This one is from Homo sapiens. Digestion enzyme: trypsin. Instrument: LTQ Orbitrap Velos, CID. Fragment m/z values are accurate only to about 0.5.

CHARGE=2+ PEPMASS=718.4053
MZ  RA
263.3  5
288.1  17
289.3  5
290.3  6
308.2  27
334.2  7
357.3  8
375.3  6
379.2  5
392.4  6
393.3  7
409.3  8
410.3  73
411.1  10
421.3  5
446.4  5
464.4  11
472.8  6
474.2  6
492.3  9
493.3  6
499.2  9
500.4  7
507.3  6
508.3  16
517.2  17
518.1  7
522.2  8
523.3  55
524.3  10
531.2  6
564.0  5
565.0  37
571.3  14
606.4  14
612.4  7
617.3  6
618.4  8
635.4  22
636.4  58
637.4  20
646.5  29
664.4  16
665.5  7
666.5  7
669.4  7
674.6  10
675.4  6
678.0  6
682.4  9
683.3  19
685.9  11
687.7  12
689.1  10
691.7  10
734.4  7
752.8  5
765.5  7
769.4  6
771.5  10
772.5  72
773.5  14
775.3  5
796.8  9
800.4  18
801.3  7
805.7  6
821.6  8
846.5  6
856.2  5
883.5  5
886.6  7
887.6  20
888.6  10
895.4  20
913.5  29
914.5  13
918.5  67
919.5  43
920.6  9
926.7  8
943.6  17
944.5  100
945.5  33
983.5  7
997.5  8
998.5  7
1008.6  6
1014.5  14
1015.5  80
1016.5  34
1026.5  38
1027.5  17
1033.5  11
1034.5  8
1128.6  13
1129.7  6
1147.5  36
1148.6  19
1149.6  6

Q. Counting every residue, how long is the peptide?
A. Peptide length = 13 residues.

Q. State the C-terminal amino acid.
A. Residue: arginine (R).

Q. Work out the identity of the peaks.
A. 410.3 (y3+ +PQR[Label:13C(6)15N(4)]), 523.3 (y4+ +L), 636.4 (y5+ +L), 772.5 (y6+ +K[Label:13C(6)15N(2)]), 887.6 (y7+ +D), 944.5 (y8+ +G), 472.8 (y8++), 1015.5 (y9+ +A), 508.3 (y9++), 1128.6 (y10+ +L), 565.0 (y10++), 646.5 (y11++ +Y), 308.2 (b3+ +SGY), 421.3 (b4+ +L), 492.3 (b5+ +A), 664.4 (b7+ +GD), 800.4 (b8+ +K[Label:13C(6)15N(2)]), 913.5 (b9+ +L), 1026.5 (b10+ +L), 618.4 (y5-H2O+), 474.2 (b5-H2O+), 531.2 (b6-H2O+), 895.4 (b9-H2O+), 1008.6 (b10-H2O+), 411.1 (y3+ iso1), 524.3 (y4+ iso1), 637.4 (y5+ iso1), 665.5 (b7+ iso1), 773.5 (y6+ iso1), 801.3 (b8+ iso1), 888.6 (y7+ iso1), 914.5 (b9+ iso1), 945.5 (y8+ iso1), 1016.5 (y9+ iso1), 1027.5 (b10+ iso1), 1129.7 (y10+ iso1)

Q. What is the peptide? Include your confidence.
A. SGYLAGDK[Label:13C(6)15N(2)]LLPQR[Label:13C(6)15N(4)] (prob. 99%)

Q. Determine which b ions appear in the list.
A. b3, b4, b5, b7, b8, b9 and b10.

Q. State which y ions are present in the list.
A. y3, y4, y5, y6, y7, y8, y9, y10 and y11.

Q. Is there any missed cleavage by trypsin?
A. No, none.